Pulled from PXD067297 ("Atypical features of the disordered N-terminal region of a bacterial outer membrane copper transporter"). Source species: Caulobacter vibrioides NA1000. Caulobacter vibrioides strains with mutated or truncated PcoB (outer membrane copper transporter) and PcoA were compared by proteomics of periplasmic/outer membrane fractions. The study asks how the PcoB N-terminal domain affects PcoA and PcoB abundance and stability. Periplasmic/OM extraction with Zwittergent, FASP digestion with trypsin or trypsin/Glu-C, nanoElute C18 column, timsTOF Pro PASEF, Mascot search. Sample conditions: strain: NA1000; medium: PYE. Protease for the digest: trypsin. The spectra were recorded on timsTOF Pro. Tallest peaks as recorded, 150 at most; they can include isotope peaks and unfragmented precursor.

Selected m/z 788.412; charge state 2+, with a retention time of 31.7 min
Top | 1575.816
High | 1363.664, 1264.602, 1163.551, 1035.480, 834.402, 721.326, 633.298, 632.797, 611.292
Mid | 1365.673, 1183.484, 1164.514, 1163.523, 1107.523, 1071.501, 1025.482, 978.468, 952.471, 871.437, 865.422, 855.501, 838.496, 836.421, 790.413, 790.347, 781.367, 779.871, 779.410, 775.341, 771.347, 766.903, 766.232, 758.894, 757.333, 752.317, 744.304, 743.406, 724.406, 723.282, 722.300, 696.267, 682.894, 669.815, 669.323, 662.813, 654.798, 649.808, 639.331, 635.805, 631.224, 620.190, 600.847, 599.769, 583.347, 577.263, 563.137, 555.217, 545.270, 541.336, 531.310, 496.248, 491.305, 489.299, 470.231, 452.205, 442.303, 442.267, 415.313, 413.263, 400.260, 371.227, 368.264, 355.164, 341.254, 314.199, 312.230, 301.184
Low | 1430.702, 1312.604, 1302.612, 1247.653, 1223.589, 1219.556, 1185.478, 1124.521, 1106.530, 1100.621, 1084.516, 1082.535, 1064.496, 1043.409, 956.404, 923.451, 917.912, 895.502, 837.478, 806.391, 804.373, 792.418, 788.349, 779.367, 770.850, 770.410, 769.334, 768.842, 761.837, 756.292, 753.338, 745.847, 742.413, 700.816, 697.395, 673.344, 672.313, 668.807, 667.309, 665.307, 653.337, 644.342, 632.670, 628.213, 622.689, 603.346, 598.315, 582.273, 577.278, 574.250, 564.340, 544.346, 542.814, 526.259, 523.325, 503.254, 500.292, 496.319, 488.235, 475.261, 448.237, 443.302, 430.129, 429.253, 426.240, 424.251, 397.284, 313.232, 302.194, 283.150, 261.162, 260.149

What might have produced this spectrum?
VLVTGAGGSIGSELC[+57.0215]R
Assignment confidence: 99%

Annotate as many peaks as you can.
* 312.230 = b3
* 313.232 = b3 M+1
* 371.227 = internal LVTG
* 448.237 = y3
* 523.325 = b6-H2O
* 541.336 = b6
* 577.278 = y4
* 582.273 = y12++
* 632.797 = y13++
* 633.298 = y13++ M+1
* 673.344 = y14-H2O++
* 721.326 = y6
* 724.406 = b9-H2O
* 742.413 = b9
* 779.410 = precursor-H2O++
* 834.402 = y7
* 837.478 = b10-H2O
* 855.501 = b10
* 978.468 = y9
* 1035.480 = y10
* 1106.530 = y11
* 1163.551 = y12
* 1264.602 = y13
* 1363.664 = y14
* 1575.816 = precursor